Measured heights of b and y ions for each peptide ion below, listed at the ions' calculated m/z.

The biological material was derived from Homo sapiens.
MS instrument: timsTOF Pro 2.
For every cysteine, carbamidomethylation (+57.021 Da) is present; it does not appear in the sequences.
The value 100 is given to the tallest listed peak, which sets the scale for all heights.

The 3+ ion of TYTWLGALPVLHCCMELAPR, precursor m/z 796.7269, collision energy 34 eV
265.118(28) "b2"|366.166(41) "b3"|552.245(34) "b4"|587.252(4) "y9^2"|643.794(55) "y10^2"
665.329(49) "b5"|693.328(34) "y11^2"|716.376(50) "y6"|722.351(26) "b6"|741.854(88) "y12^2"
756.887(44) "b13^2"|793.388(21) "b7"|798.396(43) "y13^2"|833.915(35) "y14^2"|862.426(81) "y15^2"
876.407(47) "y7"|918.968(48) "y16^2"|1003.525(36) "b9"|1012.007(100) "y17^2"|1036.437(30) "y8"
1062.531(48) "y18^2"|1173.496(32) "y9"|1286.580(22) "y10"|1482.701(22) "y12"

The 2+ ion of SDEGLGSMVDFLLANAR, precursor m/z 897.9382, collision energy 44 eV
332.109(49) "b3"|360.199(24) "y3"|389.130(100) "b4"|431.236(32) "y4"|544.320(21) "y5"
657.404(31) "y6"|777.308(29) "b8"|804.473(12) "y7"|919.500(18) "y8"|1138.472(32) "b11"
1149.609(32) "y10"|1236.641(34) "y11"|1251.556(30) "b12"|1293.662(28) "y12"

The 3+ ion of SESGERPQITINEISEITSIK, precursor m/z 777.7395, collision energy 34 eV
347.229(58) "y3"|492.741(50) "b9^2"|561.361(45) "y5"|623.848(66) "y11^2"|690.403(83) "y6"
721.350(100) "b13^2"|777.435(42) "y7"|777.892(66) "b14^2"|871.390(28) "b8"|890.519(31) "y8"
984.474(39) "b9"|1019.562(5) "y9"|1058.068(38) "y19^2"|1085.522(27) "b10"|1133.605(47) "y10"
1198.606(37) "b11"